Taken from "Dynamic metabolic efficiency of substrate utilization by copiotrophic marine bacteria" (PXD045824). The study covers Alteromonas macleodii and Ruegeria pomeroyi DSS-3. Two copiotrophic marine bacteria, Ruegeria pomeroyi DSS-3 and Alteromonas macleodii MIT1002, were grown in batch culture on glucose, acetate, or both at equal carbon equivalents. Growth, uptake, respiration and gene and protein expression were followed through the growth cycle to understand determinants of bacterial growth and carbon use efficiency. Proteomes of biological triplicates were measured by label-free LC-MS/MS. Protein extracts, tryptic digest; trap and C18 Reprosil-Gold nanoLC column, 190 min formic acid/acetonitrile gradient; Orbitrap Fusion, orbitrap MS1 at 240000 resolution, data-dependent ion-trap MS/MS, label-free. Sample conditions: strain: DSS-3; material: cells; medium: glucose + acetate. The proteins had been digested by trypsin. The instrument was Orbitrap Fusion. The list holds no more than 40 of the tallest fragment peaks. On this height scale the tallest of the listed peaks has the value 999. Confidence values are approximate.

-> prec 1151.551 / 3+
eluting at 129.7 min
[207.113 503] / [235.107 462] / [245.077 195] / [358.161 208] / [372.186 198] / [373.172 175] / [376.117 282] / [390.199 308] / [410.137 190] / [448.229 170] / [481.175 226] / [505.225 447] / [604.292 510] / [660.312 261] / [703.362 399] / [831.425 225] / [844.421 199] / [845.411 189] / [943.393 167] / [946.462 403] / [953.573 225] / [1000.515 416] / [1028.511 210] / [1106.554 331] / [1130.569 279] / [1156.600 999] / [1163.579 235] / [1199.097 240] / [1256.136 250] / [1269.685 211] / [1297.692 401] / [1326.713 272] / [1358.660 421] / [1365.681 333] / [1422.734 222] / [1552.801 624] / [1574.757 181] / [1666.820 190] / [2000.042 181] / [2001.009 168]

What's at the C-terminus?
It is lysine (K).

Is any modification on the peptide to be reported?
No, none.

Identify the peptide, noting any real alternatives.
AYMDELGYIANPDPVHNPEGLPLGWVVDQDK, 99%

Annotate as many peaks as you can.
207.113 -> a2; 235.107 -> b2; 245.077 -> internal DE; 358.161 -> internal DEL; 372.186 -> y3-H2O; 373.172 -> y3-NH3; 376.117 -> internal MDE; 390.199 -> y3; 410.137 -> internal YMD; 448.229 -> internal PVHN; 481.175 -> b4; 505.225 -> y4; 604.292 -> y5; 660.312 -> internal PDPVHN; 703.362 -> y6; 943.393 -> b8; 946.462 -> y8; 1000.515 -> y18++; 1106.554 -> y20++; 1156.600 -> y10; 1163.579 -> y21++; 1199.097 -> y22++; 1269.685 -> y11; 1326.713 -> y12; 1365.681 -> y25++; 1552.801 -> y14

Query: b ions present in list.
b2, b4 and b8.